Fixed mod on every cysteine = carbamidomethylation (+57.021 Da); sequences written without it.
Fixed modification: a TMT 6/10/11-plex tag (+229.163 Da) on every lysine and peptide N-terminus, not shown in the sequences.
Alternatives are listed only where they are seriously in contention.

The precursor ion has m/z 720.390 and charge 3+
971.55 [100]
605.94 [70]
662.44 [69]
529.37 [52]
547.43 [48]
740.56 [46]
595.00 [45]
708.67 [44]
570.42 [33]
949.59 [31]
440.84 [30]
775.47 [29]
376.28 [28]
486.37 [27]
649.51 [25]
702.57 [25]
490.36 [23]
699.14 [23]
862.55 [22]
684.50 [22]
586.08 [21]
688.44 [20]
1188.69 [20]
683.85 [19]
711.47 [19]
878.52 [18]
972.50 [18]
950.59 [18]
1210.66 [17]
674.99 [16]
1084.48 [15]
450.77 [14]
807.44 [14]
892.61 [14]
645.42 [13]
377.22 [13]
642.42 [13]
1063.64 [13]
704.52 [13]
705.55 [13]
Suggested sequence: ISVPNCAPAASSLDGNK
Confidence in the match: 99%
Calculated monoisotopic mass: 2158.1458 Da; Bond coverage: 11 of 16; Protein match: A-kinase anchor protein 13 (AKAP13, Q12802); Taxon: Homo sapiens; Order taken from the database: I1-V3, P4-C6, P8-A9
Peak labels:
y1 376.28
y2 490.36
y3 547.43
y4 662.44
y5 775.47
y6 862.55
y7 949.59
y10 1188.69
y10(2+) 595.00
b3 529.37
b6(2+) 450.77
b7 971.55
b9(2+) 570.42
b10 1210.66
b10(2+) 605.94
b11(2+) 649.51
b16(2+) 892.61
y4-NH3 645.42
y10-H2O(2+) 586.08
b5 or b13-H2O(2+) 740.56
y7 isotope 950.59
b7 isotope 972.50

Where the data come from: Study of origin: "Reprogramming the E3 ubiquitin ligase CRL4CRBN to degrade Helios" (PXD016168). Sample origin: Homo sapiens. Conditions of this sample: run type: fraction series; strain: Jurkat; material: cells; health: T-cell acute lymphoblastic leukemia cell line; time: 4 hours; tmt channels: vehicle (DMSO) x3, ALV1 1 µM, ALV2 1 µM; fraction: 7. The proteins were cleaved with trypsin. Acquisition: CID on Orbitrap Fusion Lumos. The fragment scans are low resolution (about ±0.5 m/z).